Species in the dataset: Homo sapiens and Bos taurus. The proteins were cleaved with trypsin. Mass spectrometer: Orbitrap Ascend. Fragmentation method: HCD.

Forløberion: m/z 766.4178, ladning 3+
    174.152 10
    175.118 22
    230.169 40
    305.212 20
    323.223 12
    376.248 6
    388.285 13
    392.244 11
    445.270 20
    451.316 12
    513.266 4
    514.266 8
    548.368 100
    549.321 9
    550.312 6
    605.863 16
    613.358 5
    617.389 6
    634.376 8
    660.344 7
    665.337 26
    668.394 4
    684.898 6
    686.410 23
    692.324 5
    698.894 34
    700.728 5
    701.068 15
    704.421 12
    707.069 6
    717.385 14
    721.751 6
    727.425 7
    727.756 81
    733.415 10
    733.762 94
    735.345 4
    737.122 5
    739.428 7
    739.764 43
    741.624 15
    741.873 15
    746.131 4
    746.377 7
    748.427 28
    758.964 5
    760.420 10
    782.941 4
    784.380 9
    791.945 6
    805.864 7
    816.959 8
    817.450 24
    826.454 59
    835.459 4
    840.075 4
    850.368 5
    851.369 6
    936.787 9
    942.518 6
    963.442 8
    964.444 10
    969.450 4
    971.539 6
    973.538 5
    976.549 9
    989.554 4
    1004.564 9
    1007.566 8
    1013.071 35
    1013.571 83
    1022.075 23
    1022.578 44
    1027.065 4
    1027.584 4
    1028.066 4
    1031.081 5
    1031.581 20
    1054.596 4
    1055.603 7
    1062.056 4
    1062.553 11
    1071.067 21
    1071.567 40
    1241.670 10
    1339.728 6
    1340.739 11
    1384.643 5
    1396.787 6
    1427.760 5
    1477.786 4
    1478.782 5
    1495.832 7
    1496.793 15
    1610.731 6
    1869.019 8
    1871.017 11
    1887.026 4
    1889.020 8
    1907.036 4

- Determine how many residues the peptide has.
  13 residues.

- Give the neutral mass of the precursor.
  2296.232 Da, calculated as (m/z − 1.00728) × 3.

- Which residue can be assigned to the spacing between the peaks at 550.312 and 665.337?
  Observed 115.025, residue mass 115.027, matched to aspartate (D).

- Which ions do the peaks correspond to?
  305.212 [intact tag]; 392.244 [b1]; 451.316 [y1]; 548.368 [y2]; 549.321 [b5++]; 550.312 [b3]; 605.863 [b6++]; 617.389 [y3-H3PO4]; 634.376 [b7++]; 665.337 [b4]; 698.894 [b8++]; 704.421 [y4-H3PO4]; 733.762 [precursor-H3PO4+++]; 739.428 [b9-H2O++]; 748.427 [b9++]; 760.420 [precursor-H2O+++]; 782.941 [b10-H2O++]; 784.380 [y4-H2O]; 791.945 [b10++]; 816.959 [y9++]; 826.454 [b11-H3PO4++]; 989.554 [y7-H3PO4]; 1396.787 [b8]

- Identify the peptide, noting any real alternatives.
  [TMTpro]-SSADK[TMTpro]IGEVSS[Phospho]PK[TMTpro]
Confidence in the match: almost certain

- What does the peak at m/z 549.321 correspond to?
  m/z 549.321 is b5++: the first 5 residues (SSADK), charge 2+.

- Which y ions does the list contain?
  y1, y2 and y9.

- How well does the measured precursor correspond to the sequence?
  The error is -7.9 ppm relative to the theoretical m/z of 766.4239.